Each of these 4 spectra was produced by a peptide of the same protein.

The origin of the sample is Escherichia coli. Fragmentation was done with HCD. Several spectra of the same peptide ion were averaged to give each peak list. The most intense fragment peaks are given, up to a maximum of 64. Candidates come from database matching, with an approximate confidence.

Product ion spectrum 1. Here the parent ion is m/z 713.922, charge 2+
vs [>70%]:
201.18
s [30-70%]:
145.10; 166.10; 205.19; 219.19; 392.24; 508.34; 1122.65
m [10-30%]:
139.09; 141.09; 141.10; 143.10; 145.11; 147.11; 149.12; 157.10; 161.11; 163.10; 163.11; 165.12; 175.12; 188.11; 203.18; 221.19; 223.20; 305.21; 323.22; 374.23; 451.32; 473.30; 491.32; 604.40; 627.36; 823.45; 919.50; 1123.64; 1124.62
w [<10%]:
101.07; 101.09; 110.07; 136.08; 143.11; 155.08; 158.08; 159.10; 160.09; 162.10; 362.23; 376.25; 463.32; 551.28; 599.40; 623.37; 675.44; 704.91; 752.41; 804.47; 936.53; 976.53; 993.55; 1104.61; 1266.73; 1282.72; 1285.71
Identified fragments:
- tag ion, 305.21
- b1+, 392.24
- y1+, 451.32
- a2+, 463.32
- b2-H2O+, 473.30
- b2+, 491.32
- y2+, 508.34
- b3+, 604.40
- y3+, 623.37
- b4+, 675.44
- parent-H2O++, 704.91
- y4+, 752.41
- b5+, 804.47
- y5+, 823.45
- b6+, 919.50
- y6+, 936.53
- b7+, 976.53
Sequence: [+304.2054]-SVIAEDGK[+304.2054]
Confidence: 99%

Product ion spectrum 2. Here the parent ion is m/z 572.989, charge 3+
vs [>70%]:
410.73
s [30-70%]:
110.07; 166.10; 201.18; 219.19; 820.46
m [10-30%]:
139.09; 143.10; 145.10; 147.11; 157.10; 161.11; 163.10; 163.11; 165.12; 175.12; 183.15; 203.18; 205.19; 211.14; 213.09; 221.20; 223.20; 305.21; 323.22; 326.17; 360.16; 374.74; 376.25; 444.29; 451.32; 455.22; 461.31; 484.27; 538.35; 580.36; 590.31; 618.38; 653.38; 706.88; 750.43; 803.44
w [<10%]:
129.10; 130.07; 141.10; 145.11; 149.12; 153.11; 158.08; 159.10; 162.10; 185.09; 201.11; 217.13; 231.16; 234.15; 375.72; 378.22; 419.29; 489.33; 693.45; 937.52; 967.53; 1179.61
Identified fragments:
- b1++, 231.16
- tag ion, 305.21
- int(PFD), 360.16
- y4++, 375.72
- b4++, 410.73
- y1+, 451.32
- b1+, 461.31
- b5++, 484.27
- y2+, 538.35
- b7++, 590.31
- y3+, 653.38
- y4+, 750.43
- b4-NH3+, 803.44
- b4+, 820.46
- b5+, 967.53
- b7+, 1179.61
Sequence: [+304.2054]-RPFDFPDSK[+304.2054]
Confidence: 99%

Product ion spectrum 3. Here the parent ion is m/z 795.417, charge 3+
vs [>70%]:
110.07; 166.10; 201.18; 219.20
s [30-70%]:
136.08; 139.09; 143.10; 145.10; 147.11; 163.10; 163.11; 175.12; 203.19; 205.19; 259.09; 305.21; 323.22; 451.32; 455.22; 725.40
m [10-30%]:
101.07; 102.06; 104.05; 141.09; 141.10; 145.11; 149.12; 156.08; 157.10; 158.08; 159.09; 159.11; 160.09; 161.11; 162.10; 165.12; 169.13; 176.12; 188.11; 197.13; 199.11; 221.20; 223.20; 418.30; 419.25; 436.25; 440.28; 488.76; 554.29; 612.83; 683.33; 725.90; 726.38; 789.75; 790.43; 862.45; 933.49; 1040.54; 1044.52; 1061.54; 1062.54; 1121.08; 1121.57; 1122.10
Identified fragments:
- Q immonium, 101.07
- E immonium, 102.06
- M immonium, 104.05
- y1+, 175.12
- tag ion, 305.21
- y3+, 419.25
- b1+, 436.25
- b6++, 488.76
- b8++, 612.83
- b10++, 726.38
- parent-NH3+++, 789.75
- y7+, 862.45
- y8+, 933.49
- b16-NH3++, 1040.54
- y9-NH3+, 1044.52
- y9+, 1061.54
- y9+ isotope, 1062.54
Sequence: [+304.2054]-MTRPGEFTVQANSIEMIR
Confidence: 99%

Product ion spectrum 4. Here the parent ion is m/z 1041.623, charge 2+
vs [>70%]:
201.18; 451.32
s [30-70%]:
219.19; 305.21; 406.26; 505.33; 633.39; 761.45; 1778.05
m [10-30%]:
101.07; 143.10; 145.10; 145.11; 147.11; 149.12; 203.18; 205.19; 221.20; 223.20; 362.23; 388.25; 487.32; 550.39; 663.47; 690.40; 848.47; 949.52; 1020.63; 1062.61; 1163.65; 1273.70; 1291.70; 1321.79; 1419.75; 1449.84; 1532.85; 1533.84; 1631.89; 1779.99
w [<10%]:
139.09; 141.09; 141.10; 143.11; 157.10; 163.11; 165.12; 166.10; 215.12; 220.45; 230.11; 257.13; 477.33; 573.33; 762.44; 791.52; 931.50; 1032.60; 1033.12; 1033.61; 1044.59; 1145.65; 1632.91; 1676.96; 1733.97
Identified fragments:
- Q immonium, 101.07
- int(TQ), 230.11
- int(QQ), 257.13
- tag ion, 305.21
- b1+, 406.26
- y1+, 451.32
- a2+, 477.33
- b2-H2O+, 487.32
- b2+, 505.33
- y2+, 550.39
- b3+, 633.39
- y3+, 663.47
- b4+, 690.40
- b5+, 761.45
- y4+, 791.52
- b6+, 848.47
- b7-H2O+, 931.50
- b7+, 949.52
- y6+, 1020.63
- parent-H2O++, 1032.60
- parent-NH3++, 1033.12
- parent-NH3++ isotope, 1033.61
- b8-H2O+, 1044.59
- b8+, 1062.61
- b9-H2O+, 1145.65
- b9+, 1163.65
- b10-H2O+, 1273.70
- b10+, 1291.70
- y9+, 1321.79
- b11+, 1419.75
- y11+, 1449.84
- b12+, 1532.85
- b12+ isotope, 1533.84
- b13+, 1631.89
- b13+ isotope, 1632.91
- y13+, 1676.96
Sequence: [+304.2054]-TVQGASTLTQQLVK[+304.2054]
Confidence: 99%

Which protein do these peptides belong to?
Penicillin-binding protein 1B (mrcB, P02919).

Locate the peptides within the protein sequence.
MTRPGEFTVQANSIEMIR (139-156), RPFDFPDSK (157-165), TVQGASTLTQQLVK (261-274), SVIAEDGK (642-649).

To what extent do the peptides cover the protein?
They cover 49 of 844 residues (6%).